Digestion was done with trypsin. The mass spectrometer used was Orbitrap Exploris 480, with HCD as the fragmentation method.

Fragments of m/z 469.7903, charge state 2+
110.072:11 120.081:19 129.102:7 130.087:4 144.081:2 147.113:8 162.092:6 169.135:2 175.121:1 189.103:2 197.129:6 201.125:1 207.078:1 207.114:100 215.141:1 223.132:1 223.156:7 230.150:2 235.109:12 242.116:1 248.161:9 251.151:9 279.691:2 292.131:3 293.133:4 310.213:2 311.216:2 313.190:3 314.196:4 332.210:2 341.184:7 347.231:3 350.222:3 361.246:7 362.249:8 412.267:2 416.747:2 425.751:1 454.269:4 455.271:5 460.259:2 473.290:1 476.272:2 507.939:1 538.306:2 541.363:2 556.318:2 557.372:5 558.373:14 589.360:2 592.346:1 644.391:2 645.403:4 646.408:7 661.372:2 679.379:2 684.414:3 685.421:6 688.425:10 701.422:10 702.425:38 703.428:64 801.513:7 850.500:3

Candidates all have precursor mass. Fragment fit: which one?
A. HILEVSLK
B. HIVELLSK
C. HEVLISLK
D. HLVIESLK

Option: D; peptide: HLVIESLK.

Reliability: 0.99
Labelled peaks: 110.072: imm H, 129.102: y1-H2O, 130.087: y1-NH3, 147.113: y1, 223.156: a2, 251.151: b2, 332.210: b3-H2O, 347.231: y3, 350.222: b3, 476.272: y4, 589.360: y5, 592.346: b5, 661.372: b6-H2O, 679.379: b6, 688.425: y6, 801.513: y7